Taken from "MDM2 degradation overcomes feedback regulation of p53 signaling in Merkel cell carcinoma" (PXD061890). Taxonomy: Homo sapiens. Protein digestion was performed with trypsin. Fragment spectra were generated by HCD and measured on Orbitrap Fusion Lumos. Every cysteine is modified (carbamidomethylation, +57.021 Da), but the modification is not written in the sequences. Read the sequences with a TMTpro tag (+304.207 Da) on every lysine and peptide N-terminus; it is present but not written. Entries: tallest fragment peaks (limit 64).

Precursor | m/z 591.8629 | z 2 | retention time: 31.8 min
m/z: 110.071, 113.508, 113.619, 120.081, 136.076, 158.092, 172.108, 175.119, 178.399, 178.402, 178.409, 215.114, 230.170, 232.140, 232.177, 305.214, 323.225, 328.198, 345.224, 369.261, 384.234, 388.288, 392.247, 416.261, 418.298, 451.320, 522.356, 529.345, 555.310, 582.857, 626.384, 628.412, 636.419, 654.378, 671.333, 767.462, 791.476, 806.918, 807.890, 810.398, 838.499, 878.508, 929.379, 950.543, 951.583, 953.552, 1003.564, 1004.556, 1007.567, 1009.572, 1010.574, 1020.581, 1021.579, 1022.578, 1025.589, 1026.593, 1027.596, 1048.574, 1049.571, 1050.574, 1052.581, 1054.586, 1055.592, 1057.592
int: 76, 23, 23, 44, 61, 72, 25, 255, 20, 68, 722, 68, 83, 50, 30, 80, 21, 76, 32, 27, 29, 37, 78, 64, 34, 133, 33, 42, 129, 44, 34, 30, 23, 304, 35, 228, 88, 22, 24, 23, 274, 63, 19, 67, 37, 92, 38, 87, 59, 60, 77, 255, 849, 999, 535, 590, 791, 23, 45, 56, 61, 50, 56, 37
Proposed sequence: SYVLALGR (secure, 99%)
Formula: C48[13C]7H92N12[15N]2O14 | Precursor error: +1.6 ppm | Source protein: 2-(3-amino-3-carboxypropyl)histidine synthase subunit 2 (DPH2, Q9BQC3) | Position in protein: 314-321 | Organism: Homo sapiens | Precursor neutral mass: 1181.711 Da
Fragment matches: 136.076 is immonium Y, 158.092 is y1-NH3+, 175.119 is y1+, 215.114 is y2-NH3+, 232.140 is y2+, 305.214 is whole tag, 328.198 is y3-NH3+, 345.224 is y3+, 392.247 is b1+, 416.261 is y4+, 529.345 is y5+, 555.310 is b2+, 582.857 is p-H2O++, 626.384 is a3+, 628.412 is y6+, 654.378 is b3+, 767.462 is b4+, 791.476 is y7+, 838.499 is b5+, 951.583 is b6+